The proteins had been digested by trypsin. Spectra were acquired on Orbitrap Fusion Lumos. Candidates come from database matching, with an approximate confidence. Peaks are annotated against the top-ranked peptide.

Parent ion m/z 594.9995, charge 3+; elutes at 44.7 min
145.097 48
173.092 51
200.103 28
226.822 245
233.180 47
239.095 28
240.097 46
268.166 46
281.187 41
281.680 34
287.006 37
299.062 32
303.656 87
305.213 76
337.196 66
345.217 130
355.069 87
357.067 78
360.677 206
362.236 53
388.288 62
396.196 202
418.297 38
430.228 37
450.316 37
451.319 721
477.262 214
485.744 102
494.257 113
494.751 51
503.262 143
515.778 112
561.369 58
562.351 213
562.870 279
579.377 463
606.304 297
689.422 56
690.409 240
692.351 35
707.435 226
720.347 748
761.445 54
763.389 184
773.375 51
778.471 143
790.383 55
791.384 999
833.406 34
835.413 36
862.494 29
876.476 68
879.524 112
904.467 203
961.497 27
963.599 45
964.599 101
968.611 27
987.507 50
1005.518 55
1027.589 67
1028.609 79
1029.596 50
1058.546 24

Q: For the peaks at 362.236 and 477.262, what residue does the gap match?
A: Observed 115.026, residue mass 115.027, matched to aspartate (D).

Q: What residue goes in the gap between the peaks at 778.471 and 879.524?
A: The distance between the peaks is 101.053, which fits the residue mass of threonine (T), 101.048.

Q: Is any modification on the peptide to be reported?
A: Yes, this peptide has a TMTpro tag on the N-terminus and a TMTpro tag on K11.

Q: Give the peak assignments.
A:
451.32: y1
579.38: y2
707.44: y3
778.47: y4
879.52: y5
362.24: b1
477.26: b2
606.30: b3
720.35: b4
791.38: b5
904.47: b6
1005.52: b7
561.37: y2-18
562.35: y2-17
281.68: y2-17^2
689.42: y3-18
690.41: y3-17
761.45: y4-17
862.49: y5-17
773.38: b5-18
987.51: b7-18
1058.55: b8-18
692.35: a4
763.39: a5
876.48: a6
145.10: TA-28 internal
173.09: TA internal
200.10: AQ internal
305.21: intact tag

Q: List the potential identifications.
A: [+304.2071]-GDENALTAQQK[+304.2071], probability 0.99